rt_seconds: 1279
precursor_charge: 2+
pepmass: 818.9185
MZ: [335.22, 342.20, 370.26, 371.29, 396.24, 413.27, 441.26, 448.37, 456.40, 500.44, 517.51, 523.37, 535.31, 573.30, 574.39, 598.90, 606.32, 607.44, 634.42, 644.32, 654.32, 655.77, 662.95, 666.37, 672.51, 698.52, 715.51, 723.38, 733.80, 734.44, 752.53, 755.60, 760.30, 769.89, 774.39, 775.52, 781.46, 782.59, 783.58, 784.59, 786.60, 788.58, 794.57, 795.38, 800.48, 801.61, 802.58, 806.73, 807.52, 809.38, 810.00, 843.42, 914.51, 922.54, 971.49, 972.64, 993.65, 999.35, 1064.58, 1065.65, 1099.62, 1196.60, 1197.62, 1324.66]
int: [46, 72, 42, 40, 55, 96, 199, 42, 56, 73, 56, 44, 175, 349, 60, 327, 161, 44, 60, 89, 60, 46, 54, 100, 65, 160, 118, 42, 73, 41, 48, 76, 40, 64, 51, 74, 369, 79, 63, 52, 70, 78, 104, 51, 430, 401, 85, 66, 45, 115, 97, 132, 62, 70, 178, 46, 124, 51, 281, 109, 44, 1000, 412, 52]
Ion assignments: 1196.60 [y14], 1197.62 [y14 isotope], 573.30 [y5], 598.90 [y14 2+], 1064.58 [b15], 441.26 [b6], 971.49 [y11], 698.52 [y17 2+], 843.42 [y9], 993.65 [b14], 715.51 [y7], 1065.65 [b15 isotope], 794.57 [b11], 666.37 [b9], 810.00 [p-H2O 2+], 413.27 [a6], 644.32 [y6], 342.20 [a5], 922.54 [b13], 914.51 [y10], 634.42 [y15 2+], 574.39 [y5 isotope], 662.95 [y16 2+], 1324.66 [y16], 795.38 [b11 isotope], 972.64 [y11 isotope], 1099.62 [y13], 723.38 [b10], 370.26 [b5]
Sequences that fit:
* AVAAGAPGAGAGAAAPAEEK 99%
Modifications: none; Formula: C69H113N21O25; Calculated monoisotopic mass: 1635.8216 Da; Cleavages seen: 11 of 19; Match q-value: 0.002

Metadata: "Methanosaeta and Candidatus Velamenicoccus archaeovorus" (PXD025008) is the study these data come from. Recorded for this sample: run type: fraction series; organism: Methanosaeta and Candidatus Velamenicoccus archaeovorus (enrichment culture); material: cells; medium: methanogenic medium with limonene as carbon source; fraction: gel slice 10. The proteins were cleaved with trypsin. Spectra were recorded on LTQ Orbitrap Velos using CID fragmentation. Expect fragment mass errors of up to 0.5 m/z.